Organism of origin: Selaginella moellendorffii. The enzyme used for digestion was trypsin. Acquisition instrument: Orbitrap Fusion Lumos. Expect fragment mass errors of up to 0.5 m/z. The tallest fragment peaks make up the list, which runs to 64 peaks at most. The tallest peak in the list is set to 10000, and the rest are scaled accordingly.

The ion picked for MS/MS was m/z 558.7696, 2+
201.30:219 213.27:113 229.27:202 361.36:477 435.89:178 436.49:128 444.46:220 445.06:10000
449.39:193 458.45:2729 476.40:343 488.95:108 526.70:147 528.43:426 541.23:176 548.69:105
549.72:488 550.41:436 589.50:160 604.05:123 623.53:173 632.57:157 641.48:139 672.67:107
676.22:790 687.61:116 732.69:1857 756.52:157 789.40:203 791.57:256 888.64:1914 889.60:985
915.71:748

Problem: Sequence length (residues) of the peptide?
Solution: 9 residues long.

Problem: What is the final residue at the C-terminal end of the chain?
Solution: R (arginine).

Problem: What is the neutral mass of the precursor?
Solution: Take the m/z, subtract 1.00728, multiply what remains by 2, and you get 1115.525 Da.

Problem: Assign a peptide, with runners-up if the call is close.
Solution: DLPDSIDWR
Estimated confidence: 99%
Next best: -

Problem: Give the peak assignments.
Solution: a2 201.30, b2 229.27, y2 361.36, y7^2+ 445.06, y3-H2O 458.45, y3 476.40, b5 528.43, b6 641.48, b7 756.52, y6 791.57, y7 888.64, y7 iso1 889.60

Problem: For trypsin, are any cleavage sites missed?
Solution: Zero.